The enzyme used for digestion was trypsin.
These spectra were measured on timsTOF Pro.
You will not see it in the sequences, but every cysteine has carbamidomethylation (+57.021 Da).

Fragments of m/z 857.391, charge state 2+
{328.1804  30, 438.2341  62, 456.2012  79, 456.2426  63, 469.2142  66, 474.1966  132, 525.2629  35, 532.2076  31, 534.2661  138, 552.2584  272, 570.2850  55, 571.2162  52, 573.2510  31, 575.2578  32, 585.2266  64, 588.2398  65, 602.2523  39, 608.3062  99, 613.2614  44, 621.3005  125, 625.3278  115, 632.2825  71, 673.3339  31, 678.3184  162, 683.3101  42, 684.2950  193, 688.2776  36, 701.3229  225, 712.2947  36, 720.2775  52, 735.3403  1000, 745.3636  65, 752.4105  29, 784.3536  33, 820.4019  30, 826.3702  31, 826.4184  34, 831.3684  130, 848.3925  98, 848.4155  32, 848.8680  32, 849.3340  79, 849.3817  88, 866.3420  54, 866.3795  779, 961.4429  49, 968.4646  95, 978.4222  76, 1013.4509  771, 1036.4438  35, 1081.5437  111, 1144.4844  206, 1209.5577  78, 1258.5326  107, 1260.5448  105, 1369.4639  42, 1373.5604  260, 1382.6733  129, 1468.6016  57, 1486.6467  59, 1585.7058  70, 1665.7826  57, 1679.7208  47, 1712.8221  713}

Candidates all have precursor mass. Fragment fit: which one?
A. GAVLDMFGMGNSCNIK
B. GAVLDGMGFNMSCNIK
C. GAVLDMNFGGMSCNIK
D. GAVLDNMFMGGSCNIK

D, GAVLDNMFMGGSCNIK. Matched fragment ions of the b and y series: 8 for A, 11 for B, 11 for C and 16 for D.

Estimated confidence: very high
Peaks accounted for: b5-H2O = 438.23, b5 = 456.24, int LDNM = 474.20, y4 = 534.27, b6 = 570.29, y5 = 621.30, a7 = 673.33, y6 = 678.32, b7-H2O = 683.31, b7-NH3 = 684.30, b7 = 701.32, y7 = 735.34, y14-H2O++ = 784.35, a8 = 820.40, b8-NH3 = 831.37, b8 = 848.39, p-NH3++ = 848.87, y8 = 866.38, y9 = 1013.45, b10 = 1036.44, y10 = 1144.48, y11 = 1258.53, y12 = 1373.56, y13 = 1486.65, y14 = 1585.71